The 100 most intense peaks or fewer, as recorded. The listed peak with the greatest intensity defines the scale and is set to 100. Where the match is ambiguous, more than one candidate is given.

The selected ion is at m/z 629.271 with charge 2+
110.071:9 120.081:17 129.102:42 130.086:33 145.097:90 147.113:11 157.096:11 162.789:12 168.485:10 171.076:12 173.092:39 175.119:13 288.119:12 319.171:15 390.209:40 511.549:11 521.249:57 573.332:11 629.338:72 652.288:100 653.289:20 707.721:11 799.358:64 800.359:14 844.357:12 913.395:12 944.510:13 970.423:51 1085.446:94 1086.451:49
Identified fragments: y1 +R = 175.119 | y3 +GS = 319.171 | y4 +A = 390.209 | y5 +M = 521.249 | y6 +M = 652.288 | y7 +F = 799.358 | y8 +N = 913.395 | y9 +G = 970.423 | y10 +D = 1085.446 | b2 +TA = 173.092 | b3 +D = 288.119 | a2 = 145.097 | imm. F = 120.081 | y6 13C = 653.289 | y7 13C = 800.359 | y10 13C = 1086.451
Top candidate: TADGNFMMAGSR [0.99]
Calculated monoisotopic mass: 1256.5278 Da | Precursor neutral mass: 1256.527 Da

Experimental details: Sample details: organism: microbial mat metagenome (Epsilon- and Gammaproteobacteria); material: filamentous microbial biofilm; setting: shallow-water marine gas vent, about 3 m depth; extract: total protein, Laemmli buffer and urea, in-gel trypsin digest; method: label-free nanoLC-MS/MS, C18, Q Exactive HF, data-dependent acquisition. For digestion, trypsin was used.